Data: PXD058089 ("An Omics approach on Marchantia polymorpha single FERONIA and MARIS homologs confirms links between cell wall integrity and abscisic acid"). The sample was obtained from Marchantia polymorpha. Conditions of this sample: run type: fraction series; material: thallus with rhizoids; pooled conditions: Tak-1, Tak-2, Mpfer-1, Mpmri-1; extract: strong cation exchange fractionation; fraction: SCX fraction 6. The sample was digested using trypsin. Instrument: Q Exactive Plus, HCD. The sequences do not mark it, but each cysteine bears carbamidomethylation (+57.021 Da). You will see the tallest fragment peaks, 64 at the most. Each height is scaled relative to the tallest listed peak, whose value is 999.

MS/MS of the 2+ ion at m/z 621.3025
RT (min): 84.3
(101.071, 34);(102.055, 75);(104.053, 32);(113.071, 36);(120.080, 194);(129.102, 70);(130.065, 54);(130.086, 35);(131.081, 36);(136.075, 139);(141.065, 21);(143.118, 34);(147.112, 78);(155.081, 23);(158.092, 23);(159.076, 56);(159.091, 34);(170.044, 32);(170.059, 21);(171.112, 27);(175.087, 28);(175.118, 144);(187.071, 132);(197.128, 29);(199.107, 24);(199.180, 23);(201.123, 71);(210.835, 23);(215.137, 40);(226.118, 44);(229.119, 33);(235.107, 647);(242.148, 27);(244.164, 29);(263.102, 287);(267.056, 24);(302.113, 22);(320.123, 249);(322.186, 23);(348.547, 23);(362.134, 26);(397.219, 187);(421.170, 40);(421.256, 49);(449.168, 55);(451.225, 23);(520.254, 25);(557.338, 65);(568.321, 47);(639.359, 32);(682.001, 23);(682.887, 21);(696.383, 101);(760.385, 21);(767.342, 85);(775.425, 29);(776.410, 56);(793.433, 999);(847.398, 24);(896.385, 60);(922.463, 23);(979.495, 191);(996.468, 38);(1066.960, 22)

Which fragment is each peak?
- 175.118: y1
- 421.256: y3
- 568.321: y4
- 639.359: y5
- 696.383: y6
- 793.433: y7
- 397.219: y7(2+)
- 979.495: y9
- 263.102: b2
- 320.123: b3
- 449.168: b4
- 158.092: y1-17
- 776.410: y7-17
- 302.113: b3-18
- 235.107: a2
- 421.170: a4
- 155.081: internal-PG
- 159.076: internal-GE-28
- 187.071: internal-GE
- 226.118: internal-PGA
- 520.254: internal-PGAFF
- 102.055: immonium E
- 120.080: immonium F

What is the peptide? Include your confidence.
#1 DFGEPGAFFVR (confidence 0.99)

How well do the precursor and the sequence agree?
theoretical_mz=621.3011; error=+2.2 ppm.

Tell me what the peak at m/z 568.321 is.
You are looking at y4 at m/z 568.321, which corresponds to the last 4 residues (FFVR), charge 1+.

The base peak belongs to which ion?
Ion: y7. m/z: 793.433. Corresponds to the last 7 residues (PGAFFVR), charge 1+.

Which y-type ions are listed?
y1, y3, y4, y5, y6, y7 and y9.